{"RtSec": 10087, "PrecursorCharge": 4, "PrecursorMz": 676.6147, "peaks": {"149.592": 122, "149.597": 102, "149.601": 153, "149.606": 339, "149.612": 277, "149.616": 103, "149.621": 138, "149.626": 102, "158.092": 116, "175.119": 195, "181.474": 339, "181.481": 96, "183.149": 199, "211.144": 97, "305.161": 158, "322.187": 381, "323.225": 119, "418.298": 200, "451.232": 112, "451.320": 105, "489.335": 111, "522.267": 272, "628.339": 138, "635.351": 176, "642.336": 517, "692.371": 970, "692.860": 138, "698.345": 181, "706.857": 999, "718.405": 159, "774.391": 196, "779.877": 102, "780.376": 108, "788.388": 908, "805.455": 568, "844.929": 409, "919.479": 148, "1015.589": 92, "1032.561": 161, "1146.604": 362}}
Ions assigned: y1 +R = 175.12, y2 +F = 322.19, y3 +E = 451.23, y4 +A = 522.27, y5 +L = 635.35, y6 +G = 692.37, y7 +L = 805.46, y9 +PI = 1015.59, b1 +(+304.21)-I = 418.30, b2 +A = 489.34, b4 +ND = 718.41, b6 +NS = 919.48, b7 +L = 1032.56, b8 +N = 1146.60, b9++ +H = 642.34, b10++ +E = 706.86, b11++ +Y = 788.39, b12++ +L = 844.93, y1-NH3 = 158.09, y2-NH3 = 305.16, b10-NH3++ = 698.35, b11-NH3++ = 779.88, int(LP-CO) = 183.15, int(LP) = 211.14, b11-NH3++ isotope = 780.38
Match: (+304.21)-IANDNSLNHEYLPILGLAEFR - 0.99
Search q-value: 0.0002 | Observed mass: 2702.430 Da

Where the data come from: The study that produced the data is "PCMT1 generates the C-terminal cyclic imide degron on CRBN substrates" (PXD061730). The study's record names Homo sapiens and Mus musculus. The sample: run type: fraction series; material: hippocampus; tmt channels: wild type and Crbn knockout mice (4 each); fraction: 4. enzyme=trypsin. MS2 spectra: HCD, acquired on Orbitrap Eclipse.